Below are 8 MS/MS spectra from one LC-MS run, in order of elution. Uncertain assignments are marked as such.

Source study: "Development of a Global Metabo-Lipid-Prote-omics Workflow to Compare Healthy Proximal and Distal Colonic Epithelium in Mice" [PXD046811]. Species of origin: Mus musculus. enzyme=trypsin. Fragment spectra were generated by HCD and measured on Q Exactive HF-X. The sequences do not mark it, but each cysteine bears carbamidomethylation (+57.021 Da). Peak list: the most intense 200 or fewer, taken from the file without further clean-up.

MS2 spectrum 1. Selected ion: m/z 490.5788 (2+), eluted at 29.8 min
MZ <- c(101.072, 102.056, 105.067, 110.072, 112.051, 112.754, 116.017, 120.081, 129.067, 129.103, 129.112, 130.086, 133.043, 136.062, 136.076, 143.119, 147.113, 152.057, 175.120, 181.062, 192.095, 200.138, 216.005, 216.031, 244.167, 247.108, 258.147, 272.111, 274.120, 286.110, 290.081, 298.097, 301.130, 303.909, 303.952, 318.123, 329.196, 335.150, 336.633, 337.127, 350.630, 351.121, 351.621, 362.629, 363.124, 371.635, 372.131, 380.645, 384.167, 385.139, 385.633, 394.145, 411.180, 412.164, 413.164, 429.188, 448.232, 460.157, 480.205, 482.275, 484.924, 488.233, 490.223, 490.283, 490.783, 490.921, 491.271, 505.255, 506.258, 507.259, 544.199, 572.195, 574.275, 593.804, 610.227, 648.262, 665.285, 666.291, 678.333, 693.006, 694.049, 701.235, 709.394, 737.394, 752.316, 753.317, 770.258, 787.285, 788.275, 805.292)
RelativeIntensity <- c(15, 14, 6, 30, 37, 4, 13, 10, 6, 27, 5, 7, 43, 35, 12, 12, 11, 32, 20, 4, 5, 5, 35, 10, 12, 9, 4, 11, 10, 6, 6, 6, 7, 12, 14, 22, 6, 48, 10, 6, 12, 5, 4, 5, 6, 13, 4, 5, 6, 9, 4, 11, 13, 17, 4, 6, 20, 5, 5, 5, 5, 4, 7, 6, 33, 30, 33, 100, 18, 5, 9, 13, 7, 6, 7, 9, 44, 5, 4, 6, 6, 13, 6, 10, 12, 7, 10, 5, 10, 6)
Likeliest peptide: unknown
Seems to contain ions of: QYHCESCGICR, charge 3, m/z 490.53; its peaks: y1 175.120; y2 335.150; b3 429.188; y3 448.232; y4 505.255; y5 665.285; y6 752.316; b6 805.292

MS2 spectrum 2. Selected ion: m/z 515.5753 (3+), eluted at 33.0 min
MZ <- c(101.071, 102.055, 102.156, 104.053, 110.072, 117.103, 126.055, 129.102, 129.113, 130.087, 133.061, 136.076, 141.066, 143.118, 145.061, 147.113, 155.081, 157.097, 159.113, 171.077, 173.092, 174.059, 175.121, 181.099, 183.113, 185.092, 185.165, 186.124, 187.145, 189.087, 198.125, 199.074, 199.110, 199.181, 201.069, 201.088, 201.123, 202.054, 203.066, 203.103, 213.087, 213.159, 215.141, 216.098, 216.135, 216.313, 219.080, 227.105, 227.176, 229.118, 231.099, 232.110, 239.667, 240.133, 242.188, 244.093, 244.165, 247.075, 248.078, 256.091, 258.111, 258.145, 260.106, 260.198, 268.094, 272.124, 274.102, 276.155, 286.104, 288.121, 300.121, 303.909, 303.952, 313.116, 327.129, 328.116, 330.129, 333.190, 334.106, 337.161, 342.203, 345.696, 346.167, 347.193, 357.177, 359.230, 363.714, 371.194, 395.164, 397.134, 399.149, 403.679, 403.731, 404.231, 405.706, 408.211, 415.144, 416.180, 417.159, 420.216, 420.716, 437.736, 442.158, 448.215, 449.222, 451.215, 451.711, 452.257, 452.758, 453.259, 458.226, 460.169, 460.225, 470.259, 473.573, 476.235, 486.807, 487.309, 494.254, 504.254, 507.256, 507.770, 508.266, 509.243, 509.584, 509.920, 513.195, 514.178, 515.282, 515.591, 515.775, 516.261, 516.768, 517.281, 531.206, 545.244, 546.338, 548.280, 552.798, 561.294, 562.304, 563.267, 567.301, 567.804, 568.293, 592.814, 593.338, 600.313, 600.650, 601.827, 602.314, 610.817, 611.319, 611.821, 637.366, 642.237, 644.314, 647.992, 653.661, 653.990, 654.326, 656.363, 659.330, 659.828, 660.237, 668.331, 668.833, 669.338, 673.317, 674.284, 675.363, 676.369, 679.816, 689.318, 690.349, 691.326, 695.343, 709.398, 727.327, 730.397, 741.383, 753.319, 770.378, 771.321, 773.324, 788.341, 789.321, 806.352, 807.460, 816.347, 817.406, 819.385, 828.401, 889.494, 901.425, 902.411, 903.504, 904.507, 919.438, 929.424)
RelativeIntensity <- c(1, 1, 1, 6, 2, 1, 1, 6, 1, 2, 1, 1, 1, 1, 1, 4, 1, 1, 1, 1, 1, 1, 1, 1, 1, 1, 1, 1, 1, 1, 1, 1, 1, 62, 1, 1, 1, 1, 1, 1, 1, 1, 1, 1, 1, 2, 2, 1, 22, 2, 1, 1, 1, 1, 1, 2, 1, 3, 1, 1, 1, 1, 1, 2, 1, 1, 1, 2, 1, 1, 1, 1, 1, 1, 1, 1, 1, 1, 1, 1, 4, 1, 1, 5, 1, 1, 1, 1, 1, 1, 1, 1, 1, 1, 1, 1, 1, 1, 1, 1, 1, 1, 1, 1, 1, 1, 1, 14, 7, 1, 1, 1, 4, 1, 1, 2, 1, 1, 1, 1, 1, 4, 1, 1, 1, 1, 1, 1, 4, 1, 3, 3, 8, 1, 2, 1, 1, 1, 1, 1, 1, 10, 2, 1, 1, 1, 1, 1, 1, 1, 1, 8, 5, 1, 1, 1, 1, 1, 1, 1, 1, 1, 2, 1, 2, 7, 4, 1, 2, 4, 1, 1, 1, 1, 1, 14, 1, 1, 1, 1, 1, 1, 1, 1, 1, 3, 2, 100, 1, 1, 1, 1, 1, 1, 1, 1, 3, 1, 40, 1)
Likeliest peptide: unidentified

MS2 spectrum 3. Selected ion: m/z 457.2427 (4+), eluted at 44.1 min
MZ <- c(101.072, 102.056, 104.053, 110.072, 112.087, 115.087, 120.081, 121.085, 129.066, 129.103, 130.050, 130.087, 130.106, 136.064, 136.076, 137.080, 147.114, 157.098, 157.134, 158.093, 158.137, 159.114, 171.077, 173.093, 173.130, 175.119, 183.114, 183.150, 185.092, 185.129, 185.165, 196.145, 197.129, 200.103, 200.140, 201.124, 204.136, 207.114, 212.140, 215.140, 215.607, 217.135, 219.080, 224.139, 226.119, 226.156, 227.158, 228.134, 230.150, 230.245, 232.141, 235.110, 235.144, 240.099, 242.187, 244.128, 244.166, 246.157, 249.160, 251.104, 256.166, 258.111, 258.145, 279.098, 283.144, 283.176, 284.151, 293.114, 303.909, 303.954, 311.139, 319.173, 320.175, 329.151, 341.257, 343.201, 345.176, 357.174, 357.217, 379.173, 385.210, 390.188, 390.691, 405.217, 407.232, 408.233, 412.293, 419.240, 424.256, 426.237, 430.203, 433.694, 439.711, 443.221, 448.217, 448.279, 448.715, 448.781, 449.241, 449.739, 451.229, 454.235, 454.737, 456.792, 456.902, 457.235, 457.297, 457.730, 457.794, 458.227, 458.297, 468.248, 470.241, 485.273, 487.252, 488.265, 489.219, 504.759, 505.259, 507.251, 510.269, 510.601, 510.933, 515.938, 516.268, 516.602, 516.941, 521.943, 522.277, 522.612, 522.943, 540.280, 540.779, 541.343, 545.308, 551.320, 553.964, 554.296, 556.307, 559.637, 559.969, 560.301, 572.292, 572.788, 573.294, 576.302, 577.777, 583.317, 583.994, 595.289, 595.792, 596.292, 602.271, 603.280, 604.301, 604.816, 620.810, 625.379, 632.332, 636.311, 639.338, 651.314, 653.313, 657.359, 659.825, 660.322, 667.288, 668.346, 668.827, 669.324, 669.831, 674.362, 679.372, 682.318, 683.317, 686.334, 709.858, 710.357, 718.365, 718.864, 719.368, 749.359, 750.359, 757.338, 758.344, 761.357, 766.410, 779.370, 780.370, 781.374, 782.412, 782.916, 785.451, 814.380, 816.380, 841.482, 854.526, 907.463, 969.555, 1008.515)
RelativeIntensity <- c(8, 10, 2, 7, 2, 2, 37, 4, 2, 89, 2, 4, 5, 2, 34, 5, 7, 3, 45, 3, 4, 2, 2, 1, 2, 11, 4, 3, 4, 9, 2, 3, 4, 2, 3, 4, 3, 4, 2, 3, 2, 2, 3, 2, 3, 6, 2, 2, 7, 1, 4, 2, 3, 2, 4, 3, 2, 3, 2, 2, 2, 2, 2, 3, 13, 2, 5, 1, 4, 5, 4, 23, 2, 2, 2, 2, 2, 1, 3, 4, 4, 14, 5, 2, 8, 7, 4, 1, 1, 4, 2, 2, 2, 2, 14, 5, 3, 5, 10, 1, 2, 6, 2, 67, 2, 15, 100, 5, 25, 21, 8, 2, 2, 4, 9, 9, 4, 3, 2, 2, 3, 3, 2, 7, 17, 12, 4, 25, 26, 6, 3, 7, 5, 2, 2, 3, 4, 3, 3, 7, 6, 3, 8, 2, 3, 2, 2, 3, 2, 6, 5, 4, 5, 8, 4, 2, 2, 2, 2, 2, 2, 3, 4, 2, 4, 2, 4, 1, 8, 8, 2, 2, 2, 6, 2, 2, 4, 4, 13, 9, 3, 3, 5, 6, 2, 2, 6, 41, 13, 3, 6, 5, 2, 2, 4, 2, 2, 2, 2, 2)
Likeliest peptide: no reliable match

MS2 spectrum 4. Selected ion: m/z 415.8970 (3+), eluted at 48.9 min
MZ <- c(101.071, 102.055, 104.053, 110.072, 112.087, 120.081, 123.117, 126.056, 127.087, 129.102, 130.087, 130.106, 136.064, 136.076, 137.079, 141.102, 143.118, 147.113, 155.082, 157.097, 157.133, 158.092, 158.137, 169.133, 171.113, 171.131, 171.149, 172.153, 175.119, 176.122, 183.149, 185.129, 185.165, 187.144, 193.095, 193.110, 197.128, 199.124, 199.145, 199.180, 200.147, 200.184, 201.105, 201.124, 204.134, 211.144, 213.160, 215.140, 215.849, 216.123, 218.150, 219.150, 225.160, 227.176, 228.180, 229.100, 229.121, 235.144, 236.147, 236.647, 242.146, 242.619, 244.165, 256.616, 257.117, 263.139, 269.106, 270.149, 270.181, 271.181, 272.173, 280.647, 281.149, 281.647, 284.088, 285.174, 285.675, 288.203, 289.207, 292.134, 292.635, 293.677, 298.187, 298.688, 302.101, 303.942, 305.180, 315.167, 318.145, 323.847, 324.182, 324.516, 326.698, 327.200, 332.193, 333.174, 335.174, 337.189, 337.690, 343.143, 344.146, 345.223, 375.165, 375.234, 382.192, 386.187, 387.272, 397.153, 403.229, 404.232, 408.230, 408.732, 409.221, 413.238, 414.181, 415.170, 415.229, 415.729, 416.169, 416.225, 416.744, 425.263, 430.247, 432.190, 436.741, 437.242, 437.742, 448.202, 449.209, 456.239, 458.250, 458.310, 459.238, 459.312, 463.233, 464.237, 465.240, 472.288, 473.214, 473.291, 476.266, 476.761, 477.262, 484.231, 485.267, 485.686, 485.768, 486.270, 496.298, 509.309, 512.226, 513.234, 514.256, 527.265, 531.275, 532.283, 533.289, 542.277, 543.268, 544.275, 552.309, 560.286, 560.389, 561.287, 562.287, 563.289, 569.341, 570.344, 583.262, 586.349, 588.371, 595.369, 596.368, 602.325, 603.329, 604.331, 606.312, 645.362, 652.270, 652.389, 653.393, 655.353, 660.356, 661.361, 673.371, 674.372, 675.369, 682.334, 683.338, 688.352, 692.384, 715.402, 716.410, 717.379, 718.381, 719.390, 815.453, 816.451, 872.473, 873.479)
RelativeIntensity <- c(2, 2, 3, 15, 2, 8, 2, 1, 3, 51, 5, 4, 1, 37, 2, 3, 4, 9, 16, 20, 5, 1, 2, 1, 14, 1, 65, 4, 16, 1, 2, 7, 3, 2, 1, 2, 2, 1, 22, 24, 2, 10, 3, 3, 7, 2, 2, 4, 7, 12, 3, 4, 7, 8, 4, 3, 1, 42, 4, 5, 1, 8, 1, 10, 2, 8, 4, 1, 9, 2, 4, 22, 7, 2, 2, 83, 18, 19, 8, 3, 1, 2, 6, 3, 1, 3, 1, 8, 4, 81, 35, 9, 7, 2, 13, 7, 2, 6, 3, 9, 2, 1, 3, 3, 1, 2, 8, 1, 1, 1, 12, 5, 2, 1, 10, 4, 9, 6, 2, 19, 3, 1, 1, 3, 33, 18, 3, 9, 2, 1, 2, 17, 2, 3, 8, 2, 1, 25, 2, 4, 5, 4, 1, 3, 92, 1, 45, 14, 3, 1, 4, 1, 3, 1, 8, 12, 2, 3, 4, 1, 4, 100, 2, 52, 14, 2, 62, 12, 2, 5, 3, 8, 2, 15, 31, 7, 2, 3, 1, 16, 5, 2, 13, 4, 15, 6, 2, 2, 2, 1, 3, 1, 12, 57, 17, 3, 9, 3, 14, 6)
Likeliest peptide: unknown

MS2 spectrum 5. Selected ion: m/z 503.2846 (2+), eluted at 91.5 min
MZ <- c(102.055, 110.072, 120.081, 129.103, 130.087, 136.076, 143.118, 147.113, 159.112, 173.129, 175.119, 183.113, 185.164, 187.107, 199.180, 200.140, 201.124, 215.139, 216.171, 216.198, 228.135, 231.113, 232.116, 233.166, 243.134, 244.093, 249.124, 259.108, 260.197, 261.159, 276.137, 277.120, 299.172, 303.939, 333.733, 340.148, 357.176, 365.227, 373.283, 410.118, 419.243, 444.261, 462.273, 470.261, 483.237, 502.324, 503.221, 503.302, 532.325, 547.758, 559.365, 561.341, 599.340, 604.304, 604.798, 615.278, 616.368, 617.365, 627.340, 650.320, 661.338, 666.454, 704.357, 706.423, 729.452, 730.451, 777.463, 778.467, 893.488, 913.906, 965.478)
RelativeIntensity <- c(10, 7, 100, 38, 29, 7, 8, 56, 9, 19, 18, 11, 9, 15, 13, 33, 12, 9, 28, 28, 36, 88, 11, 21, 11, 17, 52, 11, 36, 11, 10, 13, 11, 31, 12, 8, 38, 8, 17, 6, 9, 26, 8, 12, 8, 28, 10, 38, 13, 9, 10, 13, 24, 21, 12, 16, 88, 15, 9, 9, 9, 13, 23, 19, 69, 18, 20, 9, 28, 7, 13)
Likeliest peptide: EFLNELLK
Confidence in the match: 85%
Not ruled out: something unlisted (15%)
Modifications: none; Calculated mass: 1004.5542 Da
Annotated peaks: Imm-F 120.081; y5 616.368; y6 729.452; y1 147.113; a2 249.124; y1-H2O 129.103; int. LNE 357.176; y2 260.197; y1-NH3 130.087; y5-NH3 599.340; y6 isotope 730.451; y3 373.283; b5-H2O 615.278; b2 277.120; int. LNEL 470.261; b2-H2O 259.108; a1 102.055; y6++ 365.227

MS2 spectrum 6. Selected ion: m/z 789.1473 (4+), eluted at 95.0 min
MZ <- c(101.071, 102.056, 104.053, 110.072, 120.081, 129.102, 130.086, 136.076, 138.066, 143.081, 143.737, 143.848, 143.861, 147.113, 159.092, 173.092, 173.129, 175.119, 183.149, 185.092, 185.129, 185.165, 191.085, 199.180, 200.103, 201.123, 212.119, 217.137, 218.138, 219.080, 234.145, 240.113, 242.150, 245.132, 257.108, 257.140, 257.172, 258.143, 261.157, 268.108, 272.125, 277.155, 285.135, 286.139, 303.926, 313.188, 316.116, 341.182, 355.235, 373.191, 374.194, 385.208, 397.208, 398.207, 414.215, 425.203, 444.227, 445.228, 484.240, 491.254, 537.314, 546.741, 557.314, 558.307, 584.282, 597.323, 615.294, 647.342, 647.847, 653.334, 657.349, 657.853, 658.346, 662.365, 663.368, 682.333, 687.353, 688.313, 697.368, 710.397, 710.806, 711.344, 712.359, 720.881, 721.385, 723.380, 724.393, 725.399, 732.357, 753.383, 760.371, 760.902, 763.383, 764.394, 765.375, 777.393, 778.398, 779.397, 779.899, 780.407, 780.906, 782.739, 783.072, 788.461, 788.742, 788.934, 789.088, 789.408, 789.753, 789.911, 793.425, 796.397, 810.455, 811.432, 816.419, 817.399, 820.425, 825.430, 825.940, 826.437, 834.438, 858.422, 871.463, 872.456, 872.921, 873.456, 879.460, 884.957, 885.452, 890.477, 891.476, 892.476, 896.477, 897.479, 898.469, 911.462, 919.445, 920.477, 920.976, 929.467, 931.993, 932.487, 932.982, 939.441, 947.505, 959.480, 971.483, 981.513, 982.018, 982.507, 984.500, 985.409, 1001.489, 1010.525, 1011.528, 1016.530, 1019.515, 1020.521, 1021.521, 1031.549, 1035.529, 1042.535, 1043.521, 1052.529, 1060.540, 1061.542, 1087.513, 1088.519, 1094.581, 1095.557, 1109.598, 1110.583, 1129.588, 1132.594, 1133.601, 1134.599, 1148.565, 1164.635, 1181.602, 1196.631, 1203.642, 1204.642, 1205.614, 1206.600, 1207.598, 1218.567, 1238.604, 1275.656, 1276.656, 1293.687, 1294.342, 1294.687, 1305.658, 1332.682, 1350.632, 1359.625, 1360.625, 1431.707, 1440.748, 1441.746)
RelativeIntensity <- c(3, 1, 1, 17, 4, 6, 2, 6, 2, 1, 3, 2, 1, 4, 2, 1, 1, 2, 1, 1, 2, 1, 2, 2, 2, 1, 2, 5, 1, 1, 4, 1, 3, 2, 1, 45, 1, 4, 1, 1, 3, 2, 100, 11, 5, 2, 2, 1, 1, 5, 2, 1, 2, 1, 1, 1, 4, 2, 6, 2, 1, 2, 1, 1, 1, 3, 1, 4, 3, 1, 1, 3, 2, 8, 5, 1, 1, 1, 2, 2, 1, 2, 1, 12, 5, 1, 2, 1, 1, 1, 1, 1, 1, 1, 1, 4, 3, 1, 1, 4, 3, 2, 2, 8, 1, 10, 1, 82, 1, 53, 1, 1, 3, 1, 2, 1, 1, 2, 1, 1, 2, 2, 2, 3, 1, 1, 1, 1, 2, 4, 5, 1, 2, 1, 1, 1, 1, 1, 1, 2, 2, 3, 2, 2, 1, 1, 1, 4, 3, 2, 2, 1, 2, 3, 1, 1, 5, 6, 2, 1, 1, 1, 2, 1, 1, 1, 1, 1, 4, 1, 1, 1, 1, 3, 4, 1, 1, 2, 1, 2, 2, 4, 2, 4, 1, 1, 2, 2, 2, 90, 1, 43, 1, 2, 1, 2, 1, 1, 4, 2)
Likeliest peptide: not identified
Seems to contain ions of: HFPSVNWLISYSK, charge 2, m/z 789.41; its peaks: y1 147.113; y2 234.145; b2 285.135; y3 397.208; y4 484.240; y5 597.323; b6 682.333; y8 1010.525; b9 1094.581; y9 1109.598; b10 1181.602; y10 1196.631; y11 1293.687; b12 1431.707; y12 1440.748

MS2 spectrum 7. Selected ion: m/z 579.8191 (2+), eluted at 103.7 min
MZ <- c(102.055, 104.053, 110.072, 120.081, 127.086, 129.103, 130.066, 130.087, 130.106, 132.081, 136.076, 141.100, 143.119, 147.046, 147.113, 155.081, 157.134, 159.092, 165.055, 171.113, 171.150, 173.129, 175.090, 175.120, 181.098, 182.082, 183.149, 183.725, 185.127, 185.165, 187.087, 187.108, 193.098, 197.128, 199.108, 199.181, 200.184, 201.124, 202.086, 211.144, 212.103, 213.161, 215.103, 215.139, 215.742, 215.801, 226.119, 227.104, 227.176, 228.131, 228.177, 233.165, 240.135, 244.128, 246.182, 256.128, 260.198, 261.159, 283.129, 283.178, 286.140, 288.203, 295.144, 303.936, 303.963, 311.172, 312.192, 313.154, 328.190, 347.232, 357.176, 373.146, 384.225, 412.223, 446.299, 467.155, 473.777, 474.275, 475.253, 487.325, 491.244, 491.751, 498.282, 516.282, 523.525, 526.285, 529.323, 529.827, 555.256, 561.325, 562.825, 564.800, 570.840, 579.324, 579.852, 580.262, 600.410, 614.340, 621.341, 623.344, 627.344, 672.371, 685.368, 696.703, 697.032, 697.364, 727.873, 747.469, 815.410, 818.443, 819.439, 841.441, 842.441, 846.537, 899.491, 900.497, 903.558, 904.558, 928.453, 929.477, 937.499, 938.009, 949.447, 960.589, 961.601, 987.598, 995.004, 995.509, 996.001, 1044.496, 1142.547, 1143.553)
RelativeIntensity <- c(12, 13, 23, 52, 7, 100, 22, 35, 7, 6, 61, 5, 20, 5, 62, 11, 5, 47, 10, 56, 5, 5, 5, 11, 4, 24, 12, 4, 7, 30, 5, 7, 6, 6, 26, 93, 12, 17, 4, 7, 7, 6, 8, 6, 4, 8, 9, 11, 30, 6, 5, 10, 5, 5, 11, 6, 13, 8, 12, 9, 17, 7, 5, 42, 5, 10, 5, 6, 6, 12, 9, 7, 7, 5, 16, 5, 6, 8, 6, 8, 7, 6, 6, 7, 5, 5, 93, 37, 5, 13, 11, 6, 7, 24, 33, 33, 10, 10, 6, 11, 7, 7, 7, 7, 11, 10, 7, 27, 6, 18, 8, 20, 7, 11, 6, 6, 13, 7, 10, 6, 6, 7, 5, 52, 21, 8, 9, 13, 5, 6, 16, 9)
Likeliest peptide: unidentified

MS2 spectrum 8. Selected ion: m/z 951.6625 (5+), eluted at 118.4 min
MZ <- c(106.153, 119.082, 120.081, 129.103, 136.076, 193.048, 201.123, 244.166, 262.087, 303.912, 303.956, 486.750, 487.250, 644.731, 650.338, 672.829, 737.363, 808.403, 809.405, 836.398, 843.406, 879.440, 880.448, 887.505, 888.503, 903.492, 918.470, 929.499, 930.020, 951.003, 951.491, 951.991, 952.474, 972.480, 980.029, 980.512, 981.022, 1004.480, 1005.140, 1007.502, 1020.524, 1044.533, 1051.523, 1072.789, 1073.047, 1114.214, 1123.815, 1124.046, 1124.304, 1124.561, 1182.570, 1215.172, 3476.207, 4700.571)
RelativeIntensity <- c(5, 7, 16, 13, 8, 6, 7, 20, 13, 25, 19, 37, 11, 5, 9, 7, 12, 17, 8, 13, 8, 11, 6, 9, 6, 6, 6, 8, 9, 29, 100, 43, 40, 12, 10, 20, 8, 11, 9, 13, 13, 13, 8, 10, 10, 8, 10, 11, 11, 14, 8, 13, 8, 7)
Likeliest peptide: unknown